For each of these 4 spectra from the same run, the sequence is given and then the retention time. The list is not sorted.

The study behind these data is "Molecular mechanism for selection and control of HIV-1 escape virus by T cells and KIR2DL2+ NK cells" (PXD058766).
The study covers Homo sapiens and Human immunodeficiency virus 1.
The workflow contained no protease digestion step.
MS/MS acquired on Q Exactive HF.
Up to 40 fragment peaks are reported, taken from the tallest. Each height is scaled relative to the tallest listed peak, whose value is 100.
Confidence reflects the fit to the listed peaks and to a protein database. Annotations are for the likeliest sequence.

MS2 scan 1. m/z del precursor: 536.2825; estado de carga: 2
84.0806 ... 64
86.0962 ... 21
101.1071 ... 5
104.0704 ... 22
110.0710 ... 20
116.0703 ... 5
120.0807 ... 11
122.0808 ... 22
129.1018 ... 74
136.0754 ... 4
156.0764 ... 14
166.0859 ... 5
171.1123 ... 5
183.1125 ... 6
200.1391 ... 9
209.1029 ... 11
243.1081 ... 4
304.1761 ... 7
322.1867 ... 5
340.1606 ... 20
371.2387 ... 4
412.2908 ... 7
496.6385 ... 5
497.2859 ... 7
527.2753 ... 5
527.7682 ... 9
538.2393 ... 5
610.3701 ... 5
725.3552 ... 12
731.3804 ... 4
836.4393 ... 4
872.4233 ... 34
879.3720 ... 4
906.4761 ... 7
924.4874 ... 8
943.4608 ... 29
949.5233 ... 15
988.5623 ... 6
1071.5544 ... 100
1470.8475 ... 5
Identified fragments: y1 +F (166.0859), y6 (725.3552), y7 +F (872.4233), y8 +A (943.4608), b2 +KA (200.1391), b8 (906.4761), b2-NH3 (183.1125), a1 (101.1071), p-H2O^2 (527.2753), p-NH3^2 (527.7682), p (1071.5544), K-NH3 immonium (84.0806), F immonium (120.0807)
Likeliest peptide: KAFSQRSTF (99%)
Eluted at 33.2 min

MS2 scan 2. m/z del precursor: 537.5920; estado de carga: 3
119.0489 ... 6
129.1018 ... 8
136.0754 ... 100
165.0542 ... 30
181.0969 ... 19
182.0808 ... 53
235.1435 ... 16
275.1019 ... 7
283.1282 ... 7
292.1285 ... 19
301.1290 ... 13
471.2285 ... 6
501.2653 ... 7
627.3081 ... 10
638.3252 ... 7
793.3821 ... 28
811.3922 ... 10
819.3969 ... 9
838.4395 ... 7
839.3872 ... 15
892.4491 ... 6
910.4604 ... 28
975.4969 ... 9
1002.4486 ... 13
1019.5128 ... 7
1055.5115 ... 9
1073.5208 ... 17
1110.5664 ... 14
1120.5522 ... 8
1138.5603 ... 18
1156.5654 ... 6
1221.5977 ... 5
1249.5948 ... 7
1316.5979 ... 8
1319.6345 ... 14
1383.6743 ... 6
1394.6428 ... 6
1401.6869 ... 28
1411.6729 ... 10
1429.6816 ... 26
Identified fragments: y1 +Y (182.0808), y7 (819.3969), y9 +TV (1019.5128), y10 +H (1156.5654), y11 +Y (1319.6345), b2 +YQ (292.1285), b11 (1316.5979), b12 +L (1429.6816), y10-H2O (1138.5603), b2-NH3 (275.1019), b12-H2O (1411.6729), a12 (1401.6869), internal-YH (301.1290), Y immonium (136.0754)
Likeliest peptide: YQYHTVHKDSGLY (99%)
Eluted at 36.1 min

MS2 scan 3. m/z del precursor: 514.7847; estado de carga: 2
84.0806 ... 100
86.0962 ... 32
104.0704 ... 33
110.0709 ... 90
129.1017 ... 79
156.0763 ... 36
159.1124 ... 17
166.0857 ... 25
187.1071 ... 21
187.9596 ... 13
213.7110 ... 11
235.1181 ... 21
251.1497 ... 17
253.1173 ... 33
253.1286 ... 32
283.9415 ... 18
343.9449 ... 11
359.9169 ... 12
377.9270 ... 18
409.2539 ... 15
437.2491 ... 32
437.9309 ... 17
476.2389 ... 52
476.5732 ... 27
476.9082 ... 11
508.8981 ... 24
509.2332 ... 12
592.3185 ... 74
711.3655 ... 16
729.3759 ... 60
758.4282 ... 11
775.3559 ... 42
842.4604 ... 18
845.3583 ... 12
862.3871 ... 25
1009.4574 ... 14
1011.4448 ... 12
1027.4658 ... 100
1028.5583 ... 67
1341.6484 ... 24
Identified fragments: y1 +H (156.0763), y2 +P (253.1286), y5 +PKN (592.3185), y6 +H (729.3759), y7 +I (842.4604), b2 +SV (187.1071), b4 +IH (437.2491), y2-H2O (235.1181), b7-H2O (758.4282), a2 (159.1124), a4 (409.2539), p (1028.5583), K-NH3 immonium (84.0806), L/I immonium (86.0962), H immonium (110.0709)
Likeliest peptide: SVIHPKNPH (99%)
Eluted at 25.2 min

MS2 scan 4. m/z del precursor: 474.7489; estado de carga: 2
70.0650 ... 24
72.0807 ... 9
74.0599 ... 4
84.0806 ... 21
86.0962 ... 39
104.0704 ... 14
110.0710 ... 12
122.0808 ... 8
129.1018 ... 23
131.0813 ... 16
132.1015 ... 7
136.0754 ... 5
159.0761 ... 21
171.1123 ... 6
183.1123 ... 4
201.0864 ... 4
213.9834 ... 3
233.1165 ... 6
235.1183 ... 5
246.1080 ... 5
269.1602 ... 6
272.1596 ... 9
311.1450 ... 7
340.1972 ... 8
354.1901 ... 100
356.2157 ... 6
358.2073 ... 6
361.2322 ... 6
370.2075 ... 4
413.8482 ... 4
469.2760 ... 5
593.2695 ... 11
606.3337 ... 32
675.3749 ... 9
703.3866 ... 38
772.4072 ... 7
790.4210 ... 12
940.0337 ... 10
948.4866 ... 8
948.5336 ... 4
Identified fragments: y1 +I (132.1015), y2 +H (269.1602), y3 +T (370.2075), y4 +V (469.2760), y5 +H (606.3337), y6 +P (703.3866), y7 +S (790.4210), b2 +SA (159.0761), b3 +S (246.1080), y7-H2O (772.4072), a2 (131.0813), p (948.4866), internal-PH (235.1183), P immonium (70.0650), V immonium (72.0807), T immonium (74.0599), L/I immonium (86.0962), H immonium (110.0710)
Likeliest peptide: SASPHVTHI (99%)
Eluted at 30.6 min